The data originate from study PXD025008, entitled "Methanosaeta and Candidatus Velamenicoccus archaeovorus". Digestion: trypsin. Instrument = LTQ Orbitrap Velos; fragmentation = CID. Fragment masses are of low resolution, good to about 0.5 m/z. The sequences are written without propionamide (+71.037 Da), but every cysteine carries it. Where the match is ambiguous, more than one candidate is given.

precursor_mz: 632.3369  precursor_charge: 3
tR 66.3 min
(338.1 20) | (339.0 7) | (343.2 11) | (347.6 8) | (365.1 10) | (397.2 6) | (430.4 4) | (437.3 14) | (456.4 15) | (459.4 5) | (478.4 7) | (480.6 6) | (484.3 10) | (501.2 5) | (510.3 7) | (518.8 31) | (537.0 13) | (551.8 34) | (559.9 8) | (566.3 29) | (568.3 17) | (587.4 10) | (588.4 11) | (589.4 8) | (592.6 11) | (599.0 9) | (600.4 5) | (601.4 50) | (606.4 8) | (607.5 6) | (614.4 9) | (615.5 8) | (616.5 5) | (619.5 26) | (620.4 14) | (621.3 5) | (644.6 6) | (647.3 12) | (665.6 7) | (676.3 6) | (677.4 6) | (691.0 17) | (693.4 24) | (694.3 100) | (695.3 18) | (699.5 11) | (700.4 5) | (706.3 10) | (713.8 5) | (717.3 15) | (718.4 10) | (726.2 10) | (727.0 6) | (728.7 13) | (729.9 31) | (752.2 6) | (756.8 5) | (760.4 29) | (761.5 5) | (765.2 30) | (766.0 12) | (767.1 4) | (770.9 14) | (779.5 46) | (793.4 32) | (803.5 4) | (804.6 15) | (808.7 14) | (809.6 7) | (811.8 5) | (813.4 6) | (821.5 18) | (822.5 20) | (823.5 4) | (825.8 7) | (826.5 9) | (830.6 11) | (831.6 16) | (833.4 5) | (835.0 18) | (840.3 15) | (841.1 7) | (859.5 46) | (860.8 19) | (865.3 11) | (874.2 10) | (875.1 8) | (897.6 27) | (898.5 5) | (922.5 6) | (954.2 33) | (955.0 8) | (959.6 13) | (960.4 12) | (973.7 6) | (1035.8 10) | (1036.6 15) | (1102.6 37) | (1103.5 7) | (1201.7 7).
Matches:
- ILQEYLVNEVQEVYR (secure)
Modified residues: none | Chemical formula: C86H135N21O27 | Calculated mass: 1893.9836 Da | Precursor mass error: +2.8 ppm | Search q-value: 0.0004 | Order taken from the database: Q3-E4, Y14-R15
Peak labels:
mz,ion
338.1,y2
347.6,y5++
397.2,y6++
430.4,b7++
437.3,y3
484.3,b4
518.8,y8++
551.8,b9++
566.3,y4
568.3,y9++
601.4,b10++
647.3,b5
676.3,y5-H2O
694.3,y5
695.3,y5 isotope
706.3,y11++
729.9,b12++
760.4,b6
761.5,b6 isotope
779.5,b13++
793.4,y6
835.0,y13++
859.5,b7
922.5,y7
973.7,b8
1036.6,y8
1102.6,b9
1103.5,b9 isotope
1201.7,b10